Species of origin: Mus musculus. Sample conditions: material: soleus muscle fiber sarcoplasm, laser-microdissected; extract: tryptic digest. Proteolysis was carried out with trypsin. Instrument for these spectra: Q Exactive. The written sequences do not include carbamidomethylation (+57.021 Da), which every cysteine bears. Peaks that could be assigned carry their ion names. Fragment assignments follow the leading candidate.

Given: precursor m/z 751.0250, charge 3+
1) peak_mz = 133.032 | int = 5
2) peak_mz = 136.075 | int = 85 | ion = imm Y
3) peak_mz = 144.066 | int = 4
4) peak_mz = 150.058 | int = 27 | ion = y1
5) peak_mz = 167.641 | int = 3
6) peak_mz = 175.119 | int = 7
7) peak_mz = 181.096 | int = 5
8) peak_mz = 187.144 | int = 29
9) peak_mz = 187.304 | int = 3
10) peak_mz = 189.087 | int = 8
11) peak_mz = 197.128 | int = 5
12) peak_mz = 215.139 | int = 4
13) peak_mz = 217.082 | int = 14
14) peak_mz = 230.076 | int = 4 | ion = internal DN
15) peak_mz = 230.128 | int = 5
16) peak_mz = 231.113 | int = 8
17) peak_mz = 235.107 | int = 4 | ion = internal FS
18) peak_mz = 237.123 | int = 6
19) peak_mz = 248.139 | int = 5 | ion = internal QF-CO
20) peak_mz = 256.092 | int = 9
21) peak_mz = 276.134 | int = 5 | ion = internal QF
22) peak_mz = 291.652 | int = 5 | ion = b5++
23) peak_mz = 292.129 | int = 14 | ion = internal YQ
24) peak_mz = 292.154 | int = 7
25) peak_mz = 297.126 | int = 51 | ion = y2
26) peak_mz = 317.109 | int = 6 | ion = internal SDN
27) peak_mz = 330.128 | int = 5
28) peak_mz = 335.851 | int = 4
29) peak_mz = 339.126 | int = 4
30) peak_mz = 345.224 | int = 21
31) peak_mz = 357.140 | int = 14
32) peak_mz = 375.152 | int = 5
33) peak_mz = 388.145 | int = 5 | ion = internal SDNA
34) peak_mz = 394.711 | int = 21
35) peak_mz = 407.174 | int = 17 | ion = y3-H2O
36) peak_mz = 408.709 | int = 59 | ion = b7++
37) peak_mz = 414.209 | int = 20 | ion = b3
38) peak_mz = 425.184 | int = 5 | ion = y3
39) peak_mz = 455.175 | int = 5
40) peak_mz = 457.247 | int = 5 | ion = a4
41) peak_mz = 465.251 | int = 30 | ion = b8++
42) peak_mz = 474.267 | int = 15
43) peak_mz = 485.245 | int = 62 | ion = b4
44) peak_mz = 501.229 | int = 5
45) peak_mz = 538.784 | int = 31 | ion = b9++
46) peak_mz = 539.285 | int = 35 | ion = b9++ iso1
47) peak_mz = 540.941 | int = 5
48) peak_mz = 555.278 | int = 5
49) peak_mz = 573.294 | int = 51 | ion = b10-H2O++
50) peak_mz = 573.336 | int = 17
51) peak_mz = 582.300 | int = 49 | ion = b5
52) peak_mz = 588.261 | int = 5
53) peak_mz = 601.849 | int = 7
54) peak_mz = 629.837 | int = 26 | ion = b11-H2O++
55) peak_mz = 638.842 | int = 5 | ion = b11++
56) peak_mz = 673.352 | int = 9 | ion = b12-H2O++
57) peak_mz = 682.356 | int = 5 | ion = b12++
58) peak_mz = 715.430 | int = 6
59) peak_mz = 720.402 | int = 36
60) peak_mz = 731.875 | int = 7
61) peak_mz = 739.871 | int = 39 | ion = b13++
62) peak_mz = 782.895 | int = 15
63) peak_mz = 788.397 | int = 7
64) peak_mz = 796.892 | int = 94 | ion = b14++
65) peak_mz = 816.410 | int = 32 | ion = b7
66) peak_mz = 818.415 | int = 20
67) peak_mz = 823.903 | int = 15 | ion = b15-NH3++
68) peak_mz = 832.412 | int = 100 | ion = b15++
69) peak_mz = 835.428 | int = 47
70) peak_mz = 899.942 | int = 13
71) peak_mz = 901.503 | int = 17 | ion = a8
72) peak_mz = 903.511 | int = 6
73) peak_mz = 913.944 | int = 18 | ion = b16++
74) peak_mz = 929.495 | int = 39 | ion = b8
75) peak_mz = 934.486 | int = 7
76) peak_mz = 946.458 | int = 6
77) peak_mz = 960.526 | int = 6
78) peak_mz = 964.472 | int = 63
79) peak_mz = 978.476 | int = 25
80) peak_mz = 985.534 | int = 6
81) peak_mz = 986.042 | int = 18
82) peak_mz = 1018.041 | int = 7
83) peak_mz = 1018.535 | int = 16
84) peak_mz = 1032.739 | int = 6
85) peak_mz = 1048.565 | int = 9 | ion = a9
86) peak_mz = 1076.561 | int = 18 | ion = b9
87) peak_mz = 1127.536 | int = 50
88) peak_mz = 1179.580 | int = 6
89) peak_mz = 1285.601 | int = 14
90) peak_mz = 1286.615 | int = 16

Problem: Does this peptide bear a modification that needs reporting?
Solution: No, nothing to report.

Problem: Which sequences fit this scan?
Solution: RQEAPPHIFSISDNAYQFM
Confidence: confident, 99%

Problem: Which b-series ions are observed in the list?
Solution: b3, b4, b5, b7, b8, b9, b11, b12, b13, b14, b15 and b16.

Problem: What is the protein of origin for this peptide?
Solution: Myosin-2 (Myh2, G3UW82), residues 148 to 166; the same sequence is also encoded elsewhere (other genes: 5).

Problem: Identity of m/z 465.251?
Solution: The peak at m/z 465.251 comes from b8++, that is, the first 8 residues (RQEAPPHI), charge 2+.

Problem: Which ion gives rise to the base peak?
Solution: Ion: b15++. m/z: 832.412. Corresponds to the first 15 residues (RQEAPPHIFSISDNA), charge 2+.